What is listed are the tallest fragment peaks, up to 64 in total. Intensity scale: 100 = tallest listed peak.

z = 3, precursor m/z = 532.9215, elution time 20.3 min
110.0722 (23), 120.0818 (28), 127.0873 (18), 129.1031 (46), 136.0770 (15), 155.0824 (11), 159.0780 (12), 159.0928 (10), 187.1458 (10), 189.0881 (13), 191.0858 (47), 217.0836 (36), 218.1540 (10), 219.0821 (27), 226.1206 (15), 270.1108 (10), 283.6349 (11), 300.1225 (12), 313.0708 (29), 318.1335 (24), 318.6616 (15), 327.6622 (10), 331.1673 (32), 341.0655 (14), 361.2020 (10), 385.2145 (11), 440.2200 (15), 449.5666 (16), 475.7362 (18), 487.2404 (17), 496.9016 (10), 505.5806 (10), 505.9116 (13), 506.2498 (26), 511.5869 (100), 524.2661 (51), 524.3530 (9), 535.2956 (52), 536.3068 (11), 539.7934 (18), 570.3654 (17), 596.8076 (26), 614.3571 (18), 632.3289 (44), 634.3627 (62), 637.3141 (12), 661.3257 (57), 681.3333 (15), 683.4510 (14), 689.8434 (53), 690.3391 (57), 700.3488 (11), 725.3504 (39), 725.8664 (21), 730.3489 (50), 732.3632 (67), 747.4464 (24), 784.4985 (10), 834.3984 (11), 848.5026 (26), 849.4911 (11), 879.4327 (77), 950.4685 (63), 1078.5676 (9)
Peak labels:
- y2 +RW, 361.20
- y3 +Y, 524.27
- y4 +H, 661.33
- y4^2, 331.17
- y5 +A, 732.36
- y6 +F, 879.43
- y6^2, 440.22
- y7 +A, 950.47
- y7^2, 475.74
- y8 +K, 1078.57
- y8^2, 539.79
- y9^2 +N, 596.81
- y10^2 +A, 632.33
- y11^2 +D, 689.84
- y12^2 +A, 725.35
- b2 +M(+15.99)A, 219.08
- y11-NH3^2, 681.33
- b2-CH4SO, 155.08
- b3-CH4SO, 270.11
- a2, 191.09
- prec-CH4SO^3, 511.59
- imm(H), 110.07
- imm(F), 120.08
- imm(Y), 136.08
- imm(W), 159.09
- y11^2 M+1, 690.34
Best candidate: M(+15.99)ADANKAFAHYRW
Chance of being right: 99%
Alternatives: nothing close
Molecular formula: C72H101N21O19S
Precursor error: +7.7 ppm
Explained intensity: 56%
Cleavages seen: 11 of 12
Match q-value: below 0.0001
Source protein: Small ribosomal subunit protein uS7 (rpsG, A0A4P6HMJ3)
Stretches of unproven order: R12-W13

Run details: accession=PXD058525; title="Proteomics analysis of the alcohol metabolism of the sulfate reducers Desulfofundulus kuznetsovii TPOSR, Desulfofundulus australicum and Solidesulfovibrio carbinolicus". Sample details: material: cells; genotype: wild type; treatment: electron donor: ethanol; dose: 20 mM; medium: sulfate basal medium with cobalt and vitamin B12; time: mid-exponential phase. Enzyme: trypsin. Acquired on Orbitrap Exploris 480 with HCD.